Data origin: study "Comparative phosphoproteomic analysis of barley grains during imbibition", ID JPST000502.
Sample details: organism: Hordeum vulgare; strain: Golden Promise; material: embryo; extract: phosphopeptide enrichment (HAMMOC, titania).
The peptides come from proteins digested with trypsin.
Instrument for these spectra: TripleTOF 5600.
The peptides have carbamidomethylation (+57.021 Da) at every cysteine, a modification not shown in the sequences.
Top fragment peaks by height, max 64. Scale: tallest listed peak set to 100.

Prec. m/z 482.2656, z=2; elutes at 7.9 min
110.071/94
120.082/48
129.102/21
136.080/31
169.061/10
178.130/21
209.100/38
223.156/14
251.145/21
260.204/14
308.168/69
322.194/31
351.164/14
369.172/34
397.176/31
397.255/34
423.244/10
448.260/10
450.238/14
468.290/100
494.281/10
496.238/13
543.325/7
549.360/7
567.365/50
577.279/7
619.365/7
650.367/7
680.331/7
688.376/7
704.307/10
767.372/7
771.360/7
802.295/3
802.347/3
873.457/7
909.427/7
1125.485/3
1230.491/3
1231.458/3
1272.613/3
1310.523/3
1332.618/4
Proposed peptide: [Gln->pyro-Glu]-QGDLVAHIK - 95%
Mods: cyclisation to pyroglutamate on the N-terminus; Molecular formula: C43H70N12O13; Precursor mass error: -2.0 ppm; Matched intensity: 42%; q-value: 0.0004
Explained peaks: y3 (397.26); y4 (468.29); y5 (567.37); b2 (169.06); b4 (397.18); b5 (496.24); y1-H2O (129.10); imm. H (110.07)